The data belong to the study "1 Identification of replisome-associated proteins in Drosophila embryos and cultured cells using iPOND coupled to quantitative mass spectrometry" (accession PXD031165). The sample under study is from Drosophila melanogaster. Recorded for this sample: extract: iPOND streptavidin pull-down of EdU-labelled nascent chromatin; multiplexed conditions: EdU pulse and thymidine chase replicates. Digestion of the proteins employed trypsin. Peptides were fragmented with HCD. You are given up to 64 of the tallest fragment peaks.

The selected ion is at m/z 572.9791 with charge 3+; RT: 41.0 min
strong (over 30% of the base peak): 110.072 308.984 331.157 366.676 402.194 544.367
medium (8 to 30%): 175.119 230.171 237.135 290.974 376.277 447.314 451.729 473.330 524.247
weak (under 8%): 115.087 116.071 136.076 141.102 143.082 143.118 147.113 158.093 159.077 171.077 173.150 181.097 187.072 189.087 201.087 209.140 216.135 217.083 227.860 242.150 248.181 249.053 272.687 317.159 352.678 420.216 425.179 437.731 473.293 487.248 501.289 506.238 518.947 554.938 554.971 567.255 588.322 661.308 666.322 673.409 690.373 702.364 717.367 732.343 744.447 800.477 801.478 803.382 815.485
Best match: HVDTAHAAVAAEPAK[+229.1629], 0.99
Modified residues: a TMT 6/10/11-plex tag on K15
Explained intensity: 61%
Precursor neutral mass: 1715.915 Da
Peak identities: 376.28 [y1]; 447.31 [y2]; 544.37 [y3]; 272.69 [y3++]; 673.41 [y4]; 744.45 [y5]; 815.49 [y6]; 237.14 [b2]; 524.25 [b5]; 661.31 [b6]; 331.16 [b6++]; 732.34 [b7]; 366.68 [b7++]; 803.38 [b8]; 402.19 [b8++]; 451.73 [b9++]; 487.25 [b10++]; 506.24 [b5-H2O]; 209.14 [a2]; 115.09 [int(AA-CO)]; 143.08 [int(AA)]; 189.09 [int(DT-CO)]; 201.09 [int(AE)]; 217.08 [int(DT)]; 242.15 [int(AAV)]; 425.18 [int(DTAH)]; 110.07 [imm. H]; 230.17 [cleaved tag]